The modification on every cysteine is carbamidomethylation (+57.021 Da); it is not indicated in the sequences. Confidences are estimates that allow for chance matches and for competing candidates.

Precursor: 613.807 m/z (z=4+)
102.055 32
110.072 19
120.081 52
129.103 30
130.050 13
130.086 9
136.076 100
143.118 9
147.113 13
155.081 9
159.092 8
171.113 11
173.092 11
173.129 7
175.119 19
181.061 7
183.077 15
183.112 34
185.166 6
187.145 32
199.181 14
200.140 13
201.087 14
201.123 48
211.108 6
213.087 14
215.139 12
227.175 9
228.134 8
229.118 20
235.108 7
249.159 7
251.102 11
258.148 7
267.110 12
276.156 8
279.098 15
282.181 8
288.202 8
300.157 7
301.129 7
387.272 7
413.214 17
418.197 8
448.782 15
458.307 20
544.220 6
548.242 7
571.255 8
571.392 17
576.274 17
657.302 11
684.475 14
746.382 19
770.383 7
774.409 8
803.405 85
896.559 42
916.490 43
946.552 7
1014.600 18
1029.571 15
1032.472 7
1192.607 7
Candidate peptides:
1. EVVNM(ox)KEDALDYLIGGLYHEK | high
Elemental formula: C109H170N26O36S
Calculated mass: 2451.1992 Da
Explained intensity: 55%
Protein's organism: Homo sapiens
Observed mass: 2451.199 Da
Order taken from the database: E1-V2, V3-A9, L10-Y12, G16-L17
Peaks accounted for:
102.055 32 "a1"
110.072 19 "imm H"
120.081 52 "?"
129.103 30 "y1-H2O"
130.050 13 "?"
130.086 9 "y1-NH3"
136.076 100 "imm Y"
143.118 9 "int IG-CO"
147.113 13 "y1"
155.081 9 "?"
159.092 8 "?"
171.113 11 "int IG"
173.092 11 "?"
173.129 7 "?"
175.119 19 "?"
181.061 7 "?"
183.077 15 "?"
183.112 34 "?"
185.166 6 "?"
187.145 32 "?"
199.181 14 "int LI-CO"
200.140 13 "?"
201.087 14 "?"
201.123 48 "a2"
211.108 6 "b2-H2O"
213.087 14 "?"
215.139 12 "?"
227.175 9 "int LI"
228.134 8 "int IGG"
229.118 20 "b2"
235.108 7 "?"
249.159 7 "?"
251.102 11 "int DY-CO"
258.148 7 "y2-H2O"
267.110 12 "int HE"
276.156 8 "y2"
279.098 15 "int DY"
282.181 8 "?"
288.202 8 "?"
300.157 7 "int DAL"
301.129 7 "int YH"
387.272 7 "?"
413.214 17 "y3"
418.197 8 "?"
448.782 15 "?"
458.307 20 "?"
544.220 6 "?"
548.242 7 "?"
571.255 8 "b5-H2O"
571.392 17 "?"
576.274 17 "y4"
657.302 11 "?"
684.475 14 "?"
746.382 19 "y6"
770.383 7 "?"
774.409 8 "?"
803.405 85 "y7"
896.559 42 "?"
916.490 43 "y8"
946.552 7 "?"
1014.600 18 "?"
1029.571 15 "y9"
1032.472 7 "b9"
1192.607 7 "?"

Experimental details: Sample from Homo sapiens. Recorded for this sample: strain: VCaP; material: prostate cancer cell line. The proteins underwent trypsin digestion. The spectra come from Q Exactive Plus, and fragmentation was by HCD.